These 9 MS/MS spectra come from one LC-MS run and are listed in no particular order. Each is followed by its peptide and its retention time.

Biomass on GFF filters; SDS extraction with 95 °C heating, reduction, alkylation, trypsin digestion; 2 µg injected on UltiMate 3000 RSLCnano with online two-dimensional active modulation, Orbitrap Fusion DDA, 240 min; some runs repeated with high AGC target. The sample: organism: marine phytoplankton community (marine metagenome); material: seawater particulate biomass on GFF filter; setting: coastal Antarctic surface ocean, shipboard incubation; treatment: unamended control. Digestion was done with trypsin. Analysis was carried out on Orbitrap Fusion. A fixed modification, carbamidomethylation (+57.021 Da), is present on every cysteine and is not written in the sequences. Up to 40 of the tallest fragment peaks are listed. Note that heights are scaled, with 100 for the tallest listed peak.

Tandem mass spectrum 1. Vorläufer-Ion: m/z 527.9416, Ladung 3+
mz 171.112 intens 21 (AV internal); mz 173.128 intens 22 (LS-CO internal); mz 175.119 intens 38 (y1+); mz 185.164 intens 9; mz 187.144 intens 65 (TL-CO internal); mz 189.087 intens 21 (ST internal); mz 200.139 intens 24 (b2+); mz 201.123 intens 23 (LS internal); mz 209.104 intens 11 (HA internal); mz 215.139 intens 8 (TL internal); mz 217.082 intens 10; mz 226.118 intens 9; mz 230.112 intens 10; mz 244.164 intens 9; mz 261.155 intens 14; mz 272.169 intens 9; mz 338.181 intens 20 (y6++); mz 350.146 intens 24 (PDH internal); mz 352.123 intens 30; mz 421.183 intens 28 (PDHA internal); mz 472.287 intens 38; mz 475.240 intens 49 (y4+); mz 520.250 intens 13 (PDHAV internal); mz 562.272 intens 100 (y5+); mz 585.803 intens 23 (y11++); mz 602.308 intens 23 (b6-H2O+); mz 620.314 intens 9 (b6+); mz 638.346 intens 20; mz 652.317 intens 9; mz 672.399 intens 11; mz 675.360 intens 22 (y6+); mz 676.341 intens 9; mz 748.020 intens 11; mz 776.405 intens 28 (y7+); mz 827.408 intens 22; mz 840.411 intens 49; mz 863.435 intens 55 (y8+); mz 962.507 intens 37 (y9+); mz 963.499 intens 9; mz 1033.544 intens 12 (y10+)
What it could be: {"AKPDHAVSTLSGGWR": "99%"}
Recorded at 63.4 min

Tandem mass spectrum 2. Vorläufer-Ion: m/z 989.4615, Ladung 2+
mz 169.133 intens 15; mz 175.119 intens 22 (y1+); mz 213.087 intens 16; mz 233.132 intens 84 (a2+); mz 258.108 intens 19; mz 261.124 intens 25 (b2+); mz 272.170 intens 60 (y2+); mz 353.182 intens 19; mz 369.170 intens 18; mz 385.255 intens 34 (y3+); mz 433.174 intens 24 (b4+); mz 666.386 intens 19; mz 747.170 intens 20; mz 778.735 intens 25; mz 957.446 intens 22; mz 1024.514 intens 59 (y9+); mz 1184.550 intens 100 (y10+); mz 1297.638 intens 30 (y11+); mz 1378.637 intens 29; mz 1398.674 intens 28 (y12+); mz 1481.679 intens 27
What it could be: {"M(+15.99)IGDFTICQASSHELPR": "99%"}
Recorded at 112.0 min

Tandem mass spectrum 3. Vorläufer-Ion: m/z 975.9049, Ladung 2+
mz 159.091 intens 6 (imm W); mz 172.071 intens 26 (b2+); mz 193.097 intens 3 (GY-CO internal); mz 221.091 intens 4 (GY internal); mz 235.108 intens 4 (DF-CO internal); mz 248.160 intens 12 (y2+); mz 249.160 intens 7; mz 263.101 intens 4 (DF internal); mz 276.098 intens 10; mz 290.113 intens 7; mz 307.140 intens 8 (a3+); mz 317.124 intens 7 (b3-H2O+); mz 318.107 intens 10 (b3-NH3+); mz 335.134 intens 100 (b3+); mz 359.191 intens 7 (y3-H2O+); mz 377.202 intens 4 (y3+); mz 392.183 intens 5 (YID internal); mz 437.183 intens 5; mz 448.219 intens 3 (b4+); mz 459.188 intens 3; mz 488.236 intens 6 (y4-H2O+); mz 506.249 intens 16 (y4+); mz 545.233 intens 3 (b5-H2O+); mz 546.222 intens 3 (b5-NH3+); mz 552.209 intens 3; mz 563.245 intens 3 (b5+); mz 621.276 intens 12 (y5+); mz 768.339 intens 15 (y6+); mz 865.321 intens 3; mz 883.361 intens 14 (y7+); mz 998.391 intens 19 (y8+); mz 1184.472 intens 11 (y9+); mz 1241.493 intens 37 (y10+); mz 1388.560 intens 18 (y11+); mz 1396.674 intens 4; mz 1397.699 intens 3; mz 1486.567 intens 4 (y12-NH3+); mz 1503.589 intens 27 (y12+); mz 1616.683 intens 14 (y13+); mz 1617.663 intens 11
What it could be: {"NGYIDFGWDDFDEETK": "99%"}
Recorded at 175.2 min

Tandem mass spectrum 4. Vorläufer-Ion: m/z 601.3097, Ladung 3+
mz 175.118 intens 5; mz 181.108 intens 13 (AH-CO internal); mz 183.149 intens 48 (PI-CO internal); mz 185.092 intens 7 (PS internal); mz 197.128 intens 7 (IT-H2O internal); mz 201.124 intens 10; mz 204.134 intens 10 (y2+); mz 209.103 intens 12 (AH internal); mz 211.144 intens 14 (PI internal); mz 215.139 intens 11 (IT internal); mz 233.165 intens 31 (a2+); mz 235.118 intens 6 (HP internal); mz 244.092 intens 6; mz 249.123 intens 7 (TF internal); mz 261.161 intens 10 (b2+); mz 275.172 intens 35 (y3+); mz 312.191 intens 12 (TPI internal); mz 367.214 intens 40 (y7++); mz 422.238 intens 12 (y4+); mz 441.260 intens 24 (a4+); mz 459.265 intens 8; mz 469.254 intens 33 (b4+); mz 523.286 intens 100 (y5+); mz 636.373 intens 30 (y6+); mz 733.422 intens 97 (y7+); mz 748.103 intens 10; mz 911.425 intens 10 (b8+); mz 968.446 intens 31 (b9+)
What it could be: {"LFAHPSEEGTPITFAGK": "99%"}
Recorded at 105.4 min

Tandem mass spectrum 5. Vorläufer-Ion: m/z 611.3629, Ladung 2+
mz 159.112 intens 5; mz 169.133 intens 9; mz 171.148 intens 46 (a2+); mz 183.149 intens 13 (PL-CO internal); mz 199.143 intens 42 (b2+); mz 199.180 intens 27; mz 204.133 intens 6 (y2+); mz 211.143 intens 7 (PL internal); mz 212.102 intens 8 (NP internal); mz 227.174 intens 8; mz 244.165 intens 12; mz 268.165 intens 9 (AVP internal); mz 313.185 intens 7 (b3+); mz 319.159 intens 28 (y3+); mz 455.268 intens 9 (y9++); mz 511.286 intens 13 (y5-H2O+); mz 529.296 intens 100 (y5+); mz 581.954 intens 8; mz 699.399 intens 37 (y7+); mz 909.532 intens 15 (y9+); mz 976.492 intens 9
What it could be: {"VVNPLAVPIDGK": "99%"}
Recorded at 129.5 min

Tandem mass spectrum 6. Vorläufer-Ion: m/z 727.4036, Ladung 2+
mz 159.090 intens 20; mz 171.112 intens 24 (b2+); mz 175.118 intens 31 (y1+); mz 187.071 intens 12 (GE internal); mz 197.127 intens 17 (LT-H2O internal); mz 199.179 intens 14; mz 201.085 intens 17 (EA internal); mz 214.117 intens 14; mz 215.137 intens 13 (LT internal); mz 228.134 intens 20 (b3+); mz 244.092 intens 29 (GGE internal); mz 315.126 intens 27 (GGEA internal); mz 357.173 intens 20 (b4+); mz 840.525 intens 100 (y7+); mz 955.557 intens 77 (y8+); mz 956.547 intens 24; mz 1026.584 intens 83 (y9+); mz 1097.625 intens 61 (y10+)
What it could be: {"LGGEAADLPLLTQR": "99%"}
Recorded at 133.3 min

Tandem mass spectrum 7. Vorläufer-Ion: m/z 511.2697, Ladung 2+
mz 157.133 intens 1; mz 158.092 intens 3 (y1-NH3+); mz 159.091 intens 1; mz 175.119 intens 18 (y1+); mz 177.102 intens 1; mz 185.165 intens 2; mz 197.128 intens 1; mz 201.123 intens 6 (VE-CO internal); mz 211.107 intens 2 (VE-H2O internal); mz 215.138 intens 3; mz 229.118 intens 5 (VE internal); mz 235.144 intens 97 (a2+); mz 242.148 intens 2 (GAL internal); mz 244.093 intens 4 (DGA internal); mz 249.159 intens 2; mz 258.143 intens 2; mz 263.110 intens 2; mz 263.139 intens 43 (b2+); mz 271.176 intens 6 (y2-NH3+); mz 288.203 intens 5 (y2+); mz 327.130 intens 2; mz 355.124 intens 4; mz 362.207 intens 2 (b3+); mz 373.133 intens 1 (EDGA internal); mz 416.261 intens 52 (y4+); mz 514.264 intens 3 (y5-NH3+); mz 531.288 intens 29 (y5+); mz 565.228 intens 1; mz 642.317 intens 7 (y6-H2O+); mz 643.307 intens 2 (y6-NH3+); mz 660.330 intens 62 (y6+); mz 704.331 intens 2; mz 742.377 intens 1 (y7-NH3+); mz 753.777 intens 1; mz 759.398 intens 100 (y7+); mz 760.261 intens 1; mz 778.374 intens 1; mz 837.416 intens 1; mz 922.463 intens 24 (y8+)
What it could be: {"VYVEDGALR": "99%"}
Recorded at 60.4 min

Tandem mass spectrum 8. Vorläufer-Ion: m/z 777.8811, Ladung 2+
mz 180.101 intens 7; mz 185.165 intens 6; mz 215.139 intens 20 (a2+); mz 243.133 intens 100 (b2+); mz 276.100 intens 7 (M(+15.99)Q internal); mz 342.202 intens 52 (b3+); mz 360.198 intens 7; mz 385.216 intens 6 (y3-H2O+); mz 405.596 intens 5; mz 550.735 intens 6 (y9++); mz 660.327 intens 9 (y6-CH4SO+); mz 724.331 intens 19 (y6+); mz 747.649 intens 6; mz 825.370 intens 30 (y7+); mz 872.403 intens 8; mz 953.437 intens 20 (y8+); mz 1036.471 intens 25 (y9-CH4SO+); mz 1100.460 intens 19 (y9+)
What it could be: {"LEVIM(+15.99)QTSSM(+15.99)QQK": "99%"}
Recorded at 47.7 min

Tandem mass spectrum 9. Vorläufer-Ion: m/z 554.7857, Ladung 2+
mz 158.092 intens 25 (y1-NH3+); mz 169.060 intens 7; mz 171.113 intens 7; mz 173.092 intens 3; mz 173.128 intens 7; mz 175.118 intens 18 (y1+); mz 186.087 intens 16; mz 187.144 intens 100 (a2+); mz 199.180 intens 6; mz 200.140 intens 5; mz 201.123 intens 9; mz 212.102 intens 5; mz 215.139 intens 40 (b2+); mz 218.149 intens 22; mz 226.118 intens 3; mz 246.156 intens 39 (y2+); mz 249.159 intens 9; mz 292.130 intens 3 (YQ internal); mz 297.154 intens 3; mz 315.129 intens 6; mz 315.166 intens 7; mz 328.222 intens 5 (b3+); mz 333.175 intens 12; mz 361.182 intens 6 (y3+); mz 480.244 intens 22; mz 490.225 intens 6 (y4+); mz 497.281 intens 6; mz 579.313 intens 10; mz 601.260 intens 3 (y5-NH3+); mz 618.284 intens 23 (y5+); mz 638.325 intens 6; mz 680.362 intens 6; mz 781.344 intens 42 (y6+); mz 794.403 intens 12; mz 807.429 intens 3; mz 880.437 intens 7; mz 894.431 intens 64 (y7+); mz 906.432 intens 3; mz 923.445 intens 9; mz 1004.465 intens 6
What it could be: {"TILYQEDAR": "99%"}
Apparently also in the isolation window: NPTNTVFDAK (2+, m/z 553.78): 212.102 = b2+, 218.149 = y2+, 333.175 = y3+, 480.244 = y4+, 579.313 = y5+, 680.362 = y6+, 794.403 = y7+
Recorded at 55.3 min